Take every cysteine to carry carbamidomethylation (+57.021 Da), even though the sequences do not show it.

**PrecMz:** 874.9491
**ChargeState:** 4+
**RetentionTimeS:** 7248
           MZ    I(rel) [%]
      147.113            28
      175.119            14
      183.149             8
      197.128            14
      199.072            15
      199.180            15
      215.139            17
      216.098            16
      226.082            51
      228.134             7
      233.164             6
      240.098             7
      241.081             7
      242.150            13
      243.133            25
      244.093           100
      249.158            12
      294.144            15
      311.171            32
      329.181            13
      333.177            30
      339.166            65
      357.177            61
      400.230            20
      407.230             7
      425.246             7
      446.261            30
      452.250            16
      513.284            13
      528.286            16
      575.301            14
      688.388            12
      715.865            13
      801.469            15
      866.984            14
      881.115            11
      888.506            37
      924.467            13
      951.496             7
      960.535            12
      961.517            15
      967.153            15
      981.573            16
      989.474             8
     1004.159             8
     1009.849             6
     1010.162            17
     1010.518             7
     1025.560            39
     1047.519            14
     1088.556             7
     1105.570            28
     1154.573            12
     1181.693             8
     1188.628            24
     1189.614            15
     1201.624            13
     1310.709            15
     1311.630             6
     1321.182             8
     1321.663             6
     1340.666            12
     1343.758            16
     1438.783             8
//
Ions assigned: 244.093 (b_2) | 339.166 (b_3-H2O) | 357.177 (b_3) | 226.082 (b_2-H2O) | 1025.560 (y_9) | 888.506 (y_8) | 446.261 (y_4) | 333.177 (y_3) | 147.113 (y_1) | 243.133 (LE internal) | 1188.628 (y_10) | 215.139 (LE-CO internal) | 452.250 (b_4-H2O) | 216.098 (a_2) | 801.469 (y_7) | 575.301 (y_5) | 1047.519 (y_27³⁺) | 329.181 (a_3) | 242.150 (QI internal) | 513.284 (y_9²⁺) | 715.865 (y_12²⁺) | 688.388 (y_6) | 881.115 (y_23³⁺) | 1321.182 (y_23²⁺) | 228.134 (NL internal) | 1009.849 (y_26³⁺)
Proposed peptide: ENLLEEQGSIALRQEQIDNQYHSLLELGEK
ID confidence: good
Formula: C150H242N42O54
Theoretical neutral mass: 3495.7482 Da
Mass error: +5.5 ppm
Backbone bonds with an ion: 14 of 29
Protein match: Isoform 3 of Spectrin alpha chain, non-erythrocytic 1 (SPTAN1, Q13813-3)
Position in protein: 1033-1062
Protein's organism: Homo sapiens
Precursor neutral mass: 3495.767 Da

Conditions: Species: Homo sapiens. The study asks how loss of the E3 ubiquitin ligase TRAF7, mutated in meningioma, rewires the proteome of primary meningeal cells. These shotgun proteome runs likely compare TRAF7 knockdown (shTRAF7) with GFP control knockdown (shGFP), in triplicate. Conditions of this sample: material: primary meningeal cells; extract: tryptic digest, total proteome. Digestion protease: trypsin. Data acquired on Q Exactive HF.